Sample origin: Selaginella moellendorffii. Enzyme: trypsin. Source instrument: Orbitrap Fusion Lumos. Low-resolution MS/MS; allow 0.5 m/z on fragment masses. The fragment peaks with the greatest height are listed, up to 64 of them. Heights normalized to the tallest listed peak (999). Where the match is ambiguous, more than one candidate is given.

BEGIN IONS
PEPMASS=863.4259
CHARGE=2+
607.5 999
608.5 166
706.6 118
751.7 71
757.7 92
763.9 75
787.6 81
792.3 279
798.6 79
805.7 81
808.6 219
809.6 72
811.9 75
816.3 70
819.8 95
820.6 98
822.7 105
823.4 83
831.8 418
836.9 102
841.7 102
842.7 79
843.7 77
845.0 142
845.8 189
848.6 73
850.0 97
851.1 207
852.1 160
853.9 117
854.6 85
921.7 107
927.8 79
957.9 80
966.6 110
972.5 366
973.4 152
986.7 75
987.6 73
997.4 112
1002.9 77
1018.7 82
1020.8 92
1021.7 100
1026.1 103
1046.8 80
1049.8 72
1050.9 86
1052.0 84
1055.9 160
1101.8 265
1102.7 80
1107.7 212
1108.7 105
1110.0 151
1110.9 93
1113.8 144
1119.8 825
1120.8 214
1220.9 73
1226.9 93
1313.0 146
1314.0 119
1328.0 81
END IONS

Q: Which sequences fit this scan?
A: TPEATLM[+15.9949]M[+15.9949]LVPEAYK
Reliability: 99%
Competing matches: none

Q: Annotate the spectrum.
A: 607.5 [y5], 706.6 [y6], 819.8 [y7], 966.6 [y8], 1113.8 [y9], 1226.9 [y10], 1328.0 [y11], 1020.8 [b9], 1119.8 [b10], 854.6 [p-H2O++], 608.5 [y5 isotope], 1120.8 [b10 isotope]

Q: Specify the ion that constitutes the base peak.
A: The identity of the m/z 607.5 peak is y5: the last 5 residues (PEAYK), charge 1+.

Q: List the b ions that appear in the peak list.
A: b9 and b10.

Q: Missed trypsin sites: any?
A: None.

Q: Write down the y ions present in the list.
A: y5, y6, y7, y8, y9, y10 and y11.